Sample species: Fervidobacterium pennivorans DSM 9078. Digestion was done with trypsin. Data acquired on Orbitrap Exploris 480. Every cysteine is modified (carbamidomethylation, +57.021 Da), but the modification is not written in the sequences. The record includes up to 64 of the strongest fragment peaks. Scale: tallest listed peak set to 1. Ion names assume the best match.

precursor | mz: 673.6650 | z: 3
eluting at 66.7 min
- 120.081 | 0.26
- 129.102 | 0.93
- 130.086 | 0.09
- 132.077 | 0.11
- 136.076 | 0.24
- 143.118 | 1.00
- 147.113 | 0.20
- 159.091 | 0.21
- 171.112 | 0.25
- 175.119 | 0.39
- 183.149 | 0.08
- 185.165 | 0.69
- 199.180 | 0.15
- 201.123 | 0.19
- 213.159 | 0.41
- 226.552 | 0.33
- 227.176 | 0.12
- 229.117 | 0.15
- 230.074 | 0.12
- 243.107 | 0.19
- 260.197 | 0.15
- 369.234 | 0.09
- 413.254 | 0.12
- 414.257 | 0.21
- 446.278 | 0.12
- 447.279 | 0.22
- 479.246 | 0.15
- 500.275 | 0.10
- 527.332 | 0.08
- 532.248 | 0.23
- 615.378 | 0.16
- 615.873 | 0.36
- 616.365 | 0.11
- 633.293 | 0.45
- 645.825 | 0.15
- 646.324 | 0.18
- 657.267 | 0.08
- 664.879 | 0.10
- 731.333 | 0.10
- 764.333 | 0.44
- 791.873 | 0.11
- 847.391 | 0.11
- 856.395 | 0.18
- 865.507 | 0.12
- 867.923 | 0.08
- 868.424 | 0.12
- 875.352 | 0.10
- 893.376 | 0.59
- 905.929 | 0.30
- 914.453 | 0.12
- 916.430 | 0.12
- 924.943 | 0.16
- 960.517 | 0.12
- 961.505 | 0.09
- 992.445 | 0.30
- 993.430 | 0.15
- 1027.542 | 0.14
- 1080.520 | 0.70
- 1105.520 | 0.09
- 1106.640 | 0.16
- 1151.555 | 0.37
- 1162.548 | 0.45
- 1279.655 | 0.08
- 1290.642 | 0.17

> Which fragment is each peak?
y1 175.12
y4 532.25
y5 633.29
y6 764.33
y7 893.38
y8 992.45
y9 1105.52
y10 1162.55
y11 1290.64
y11^2 645.83
y15^2 867.92
y16^2 924.94
b2 171.11
b9 914.45
b10 1027.54
y16-NH3^2 916.43
a2 143.12
y11^2 13C 646.32
y15^2 13C 868.42

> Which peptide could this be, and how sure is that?
GLNDETVKGLVEMTNNER, firm

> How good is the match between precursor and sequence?
Against the calculated m/z of 673.6652, the error is -0.3 ppm.

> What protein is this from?
Pyruvate, phosphate dikinase (Ferpe_0884, H9UBV4), residues 115 to 132.

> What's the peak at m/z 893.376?
m/z 893.376 is due to y7, that is, the last 7 residues (EMTNNER), charge 1+.

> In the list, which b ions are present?
b2, b9 and b10.